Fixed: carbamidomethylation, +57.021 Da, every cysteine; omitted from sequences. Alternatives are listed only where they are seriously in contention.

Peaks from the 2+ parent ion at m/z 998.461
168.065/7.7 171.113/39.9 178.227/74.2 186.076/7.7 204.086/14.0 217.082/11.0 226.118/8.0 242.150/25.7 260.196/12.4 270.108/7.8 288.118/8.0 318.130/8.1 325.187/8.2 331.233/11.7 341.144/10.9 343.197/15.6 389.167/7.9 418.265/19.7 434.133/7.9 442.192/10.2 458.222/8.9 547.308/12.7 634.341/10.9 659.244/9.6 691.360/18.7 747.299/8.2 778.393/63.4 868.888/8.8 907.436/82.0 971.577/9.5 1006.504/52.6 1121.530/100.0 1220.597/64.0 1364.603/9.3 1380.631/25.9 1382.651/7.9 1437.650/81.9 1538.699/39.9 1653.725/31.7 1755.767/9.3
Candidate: VAATDTGCVDVESGSESALK 99%
Calculated monoisotopic mass: 1994.9103 Da
Matched intensity: 81%
Bond coverage: 17 of 19
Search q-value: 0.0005
Neutral mass: 1994.907 Da
Assigned peaks:
ion	m/z
y(11)	1121.530
y(9)	907.436
y(14)	1437.650
y(12)	1220.597
y(8)	778.393
y(10)	1006.504
b(2)	171.113
y(15)	1538.699
y(16)	1653.725
y(13)	1380.631
b(3)	242.150
y(4)	418.265
y(7)	691.360
b(4)	343.197
y(5)	547.308
y(2)	260.196
y(3)	331.233
int. TD	217.082
y(6)	634.341
b(5)	458.222
y(17)-H2O 2+	868.888
b(4)-H2O	325.187
int. TDT	318.130
int. ATD	288.118
int. DTGC	434.133
int. ATDT	389.167
int. ATD-H2O	270.108

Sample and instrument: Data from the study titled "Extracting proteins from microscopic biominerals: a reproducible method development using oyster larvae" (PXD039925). Species sampled: Magallana hongkongensis. Method development for extracting proteins from microscopic biominerals, using the larval shells of the Hong Kong oyster. Shell proteins were extracted and analysed by bottom-up proteomics to establish a reproducible workflow. Larval shell proteins resuspended in 8 M urea, reduced with TCEP, alkylated with iodoacetamide, quenched with DTT, trypsin digested, C18 desalted; nanoLC (Ultimate 3000) with Orbitrap Fusion Lumos MS/MS. Protein cleavage by trypsin. Tandem mass spectra were obtained on Orbitrap Fusion Lumos by means of HCD fragmentation.